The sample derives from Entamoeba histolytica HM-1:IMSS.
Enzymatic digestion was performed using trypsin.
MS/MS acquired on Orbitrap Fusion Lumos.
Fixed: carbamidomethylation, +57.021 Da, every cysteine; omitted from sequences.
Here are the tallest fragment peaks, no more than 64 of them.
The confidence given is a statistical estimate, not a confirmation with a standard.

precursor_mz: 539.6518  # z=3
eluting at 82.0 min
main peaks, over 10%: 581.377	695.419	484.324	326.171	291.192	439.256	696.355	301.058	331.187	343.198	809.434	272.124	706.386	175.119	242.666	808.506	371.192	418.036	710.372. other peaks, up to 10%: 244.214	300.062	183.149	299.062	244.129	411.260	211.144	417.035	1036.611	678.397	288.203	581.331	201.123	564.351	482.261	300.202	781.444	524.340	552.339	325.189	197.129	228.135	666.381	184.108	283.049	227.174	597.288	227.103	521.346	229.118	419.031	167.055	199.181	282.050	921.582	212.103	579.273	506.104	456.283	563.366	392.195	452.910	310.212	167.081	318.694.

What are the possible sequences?
VN[+0.9840]GVPLDLINPPVLR
How sure: 95%
Other contenders: n/a

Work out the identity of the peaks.
175.119: y1; 288.203: y2; 484.324: y4; 242.666: y4++; 581.377: y5; 291.192: y5++; 695.419: y6; 808.506: y7; 921.582: y8; 1036.611: y9; 272.124: b3; 371.192: b4; 581.331: b6; 696.355: b7; 809.434: b8; 564.351: y5-NH3; 678.397: y6-NH3; 244.129: a3; 343.198: a4; 781.444: a8; 183.149: internal PL-CO; 184.108: internal NP-CO; 197.129: internal VP; 199.181: internal LI-CO; 201.123: internal LD-CO; 211.144: internal PL; 212.103: internal NP; 227.174: internal LI; 228.135: internal IN; 229.118: internal LD; 310.212: internal VPL; 325.189: internal INP; 326.171: internal PLD; 439.256: internal PLDL; 552.339: internal PLDLI; 666.381: internal PLDLIN

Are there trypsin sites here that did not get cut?
Missed cleavages: none.

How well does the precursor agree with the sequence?
From the calculated m/z, 539.6505, an error of +2.4 ppm follows.

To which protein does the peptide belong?
40S ribosomal protein S16, putative (EHI_160990, C4M2R7), residues 46 to 60 (not unique: other genes encoding it, 2).